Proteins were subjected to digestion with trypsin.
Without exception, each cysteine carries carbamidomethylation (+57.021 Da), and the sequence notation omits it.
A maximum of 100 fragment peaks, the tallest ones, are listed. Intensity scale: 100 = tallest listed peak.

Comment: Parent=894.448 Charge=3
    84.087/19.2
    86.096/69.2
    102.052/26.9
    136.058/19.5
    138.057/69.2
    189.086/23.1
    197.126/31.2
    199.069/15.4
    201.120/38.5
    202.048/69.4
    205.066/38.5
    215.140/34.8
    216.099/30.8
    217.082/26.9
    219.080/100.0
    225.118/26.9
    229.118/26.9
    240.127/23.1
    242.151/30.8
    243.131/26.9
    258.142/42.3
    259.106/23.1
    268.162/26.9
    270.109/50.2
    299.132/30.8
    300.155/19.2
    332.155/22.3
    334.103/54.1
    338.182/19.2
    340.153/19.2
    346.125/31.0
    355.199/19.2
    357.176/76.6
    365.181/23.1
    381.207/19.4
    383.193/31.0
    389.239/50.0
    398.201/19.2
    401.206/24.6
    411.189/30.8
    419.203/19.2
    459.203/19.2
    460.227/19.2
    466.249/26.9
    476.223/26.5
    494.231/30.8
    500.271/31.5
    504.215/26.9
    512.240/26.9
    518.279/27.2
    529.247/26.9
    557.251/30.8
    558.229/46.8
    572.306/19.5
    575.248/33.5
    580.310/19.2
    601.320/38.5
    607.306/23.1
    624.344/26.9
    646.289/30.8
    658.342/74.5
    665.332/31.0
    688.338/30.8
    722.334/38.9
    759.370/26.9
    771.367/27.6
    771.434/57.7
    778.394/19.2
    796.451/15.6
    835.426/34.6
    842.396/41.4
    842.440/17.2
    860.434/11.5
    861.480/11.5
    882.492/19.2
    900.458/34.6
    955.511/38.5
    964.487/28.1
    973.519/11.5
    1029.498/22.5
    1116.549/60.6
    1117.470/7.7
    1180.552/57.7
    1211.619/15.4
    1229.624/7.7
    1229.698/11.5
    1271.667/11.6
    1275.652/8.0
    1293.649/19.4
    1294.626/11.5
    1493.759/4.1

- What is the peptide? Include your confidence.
  1. AM[+15.9949]LQDIATLTGGTVISEEIGM[+15.9949]ELEK (prob. 99%)

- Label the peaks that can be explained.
  389.239 -> y3, 518.279 -> y4, 665.332 -> y5, 722.334 -> y6, 835.426 -> y7, 964.487 -> y8, 1180.552 -> y10, 1293.649 -> y11, 1493.759 -> y13, 219.080 -> b2, 332.155 -> b3, 460.227 -> b4, 575.248 -> b5, 688.338 -> b6, 759.370 -> b7, 860.434 -> b8, 973.519 -> b9, 258.142 -> y2-H2O, 500.271 -> y4-H2O, 601.320 -> y5-CH4SO, 658.342 -> y6-CH4SO, 771.434 -> y7-CH4SO, 1116.549 -> y10-CH4SO, 1229.624 -> y11-CH4SO, 1275.652 -> y11-H2O, 268.162 -> b3-CH4SO, 557.251 -> b5-H2O, 558.229 -> b5-NH3, 624.344 -> b6-CH4SO, 842.396 -> b8-H2O, 955.511 -> b9-H2O, 1271.667 -> b13-H2O, 216.099 -> internal-TGG, 300.155 -> internal-DIA, 346.125 -> internal-SEE, 357.176 -> internal-LQD, 401.206 -> internal-DIAT, 504.215 -> internal-M[+15.9949]LQD, 86.096 -> Imm-L/I

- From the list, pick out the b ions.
  b2, b3, b4, b5, b6, b7, b8 and b9.

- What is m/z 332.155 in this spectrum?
  Identity of m/z 332.155: b3 - the first 3 residues (AML), charge 1+.

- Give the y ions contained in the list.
  y3, y4, y5, y6, y7, y8, y10, y11 and y13.